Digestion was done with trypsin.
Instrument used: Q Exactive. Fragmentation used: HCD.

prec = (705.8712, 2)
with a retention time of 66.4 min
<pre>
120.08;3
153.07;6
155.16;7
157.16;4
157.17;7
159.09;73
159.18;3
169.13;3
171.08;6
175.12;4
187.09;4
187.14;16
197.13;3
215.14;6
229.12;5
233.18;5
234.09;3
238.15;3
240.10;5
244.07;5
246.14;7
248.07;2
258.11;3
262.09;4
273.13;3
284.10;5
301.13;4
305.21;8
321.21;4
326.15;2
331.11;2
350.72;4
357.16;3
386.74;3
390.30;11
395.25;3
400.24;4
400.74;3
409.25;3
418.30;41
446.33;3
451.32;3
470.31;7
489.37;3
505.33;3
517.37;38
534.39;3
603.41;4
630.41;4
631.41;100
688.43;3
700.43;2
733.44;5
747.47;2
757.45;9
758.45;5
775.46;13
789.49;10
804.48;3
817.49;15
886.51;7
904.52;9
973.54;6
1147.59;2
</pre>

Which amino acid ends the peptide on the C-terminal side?
Asparagine, symbol N.

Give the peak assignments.
246.14 y2 | 418.30 b1 | 517.37 b2 | 631.41 b3 | 817.49 b4 | 904.52 b5 | 229.12 y2-NH3 | 886.51 b5-H2O | 1147.59 b7-H2O | 390.30 a1 | 489.37 a2 | 603.41 a3 | 789.49 a4 | 187.14 TL-CO internal | 197.13 TL-H2O internal | 215.14 TL internal | 234.09 C[+57.0215]T-CO internal | 244.07 C[+57.0215]T-H2O internal | 248.07 SC[+57.0215] internal | 262.09 C[+57.0215]T internal | 273.13 NW-CO internal | 301.13 NW internal | 159.09 imm(W) | 305.21 tag ion

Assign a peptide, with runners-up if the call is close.
[+304.2071]-LVNWSC[+57.0215]TLN
Est. probability: 99%

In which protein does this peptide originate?
Valine--tRNA ligase (VARS1, P26640), residues 474 to 482.